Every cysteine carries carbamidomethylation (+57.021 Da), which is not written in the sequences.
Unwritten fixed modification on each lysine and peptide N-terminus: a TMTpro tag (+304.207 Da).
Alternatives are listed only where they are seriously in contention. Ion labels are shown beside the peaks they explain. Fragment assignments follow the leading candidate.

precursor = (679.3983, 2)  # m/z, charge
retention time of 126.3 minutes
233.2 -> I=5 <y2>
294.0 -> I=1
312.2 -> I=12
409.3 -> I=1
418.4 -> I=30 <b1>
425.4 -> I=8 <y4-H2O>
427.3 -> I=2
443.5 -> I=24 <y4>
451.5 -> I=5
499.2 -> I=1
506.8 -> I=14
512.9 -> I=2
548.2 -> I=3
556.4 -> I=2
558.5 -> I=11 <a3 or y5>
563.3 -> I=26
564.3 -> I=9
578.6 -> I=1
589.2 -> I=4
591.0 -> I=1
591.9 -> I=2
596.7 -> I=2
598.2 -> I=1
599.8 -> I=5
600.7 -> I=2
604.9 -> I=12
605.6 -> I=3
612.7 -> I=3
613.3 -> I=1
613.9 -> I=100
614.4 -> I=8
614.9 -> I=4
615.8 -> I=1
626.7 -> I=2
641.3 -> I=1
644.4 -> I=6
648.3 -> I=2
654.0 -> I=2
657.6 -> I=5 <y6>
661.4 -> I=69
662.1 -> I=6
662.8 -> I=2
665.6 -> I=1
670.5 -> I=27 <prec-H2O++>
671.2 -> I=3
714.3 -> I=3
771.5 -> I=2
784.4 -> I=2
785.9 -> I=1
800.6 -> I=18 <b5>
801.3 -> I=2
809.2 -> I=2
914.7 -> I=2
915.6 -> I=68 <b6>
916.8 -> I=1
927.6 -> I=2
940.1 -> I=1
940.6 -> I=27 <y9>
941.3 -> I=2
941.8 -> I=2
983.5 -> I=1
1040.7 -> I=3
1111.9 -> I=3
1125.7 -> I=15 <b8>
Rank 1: IPADVDPLTI
Match confidence: 99%
Modified residues: only the fixed ones
Calculated monoisotopic mass: 1356.7825 Da
Mass error: -0.3 ppm
Intensity explained: 40%
Bond coverage: 5 of 9
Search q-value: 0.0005
Organism: Mus musculus
Precursor neutral mass: 1356.782 Da

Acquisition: Sampled organism(s): Mus musculus. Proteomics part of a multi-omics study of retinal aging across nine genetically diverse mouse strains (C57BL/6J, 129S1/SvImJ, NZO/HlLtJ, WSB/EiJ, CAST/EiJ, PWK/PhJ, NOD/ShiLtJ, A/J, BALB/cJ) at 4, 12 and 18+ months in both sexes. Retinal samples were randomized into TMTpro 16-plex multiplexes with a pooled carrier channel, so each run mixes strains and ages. Recorded for this sample: material: retina; mixed conditions: nine mouse strains at 4, 12 and 18 months, both sexes, plus pooled carrier channel. Digestion: trypsin. Mass spectrometer: Orbitrap Eclipse. Fragmentation method: CID. Expect fragment mass errors of up to 0.5 m/z.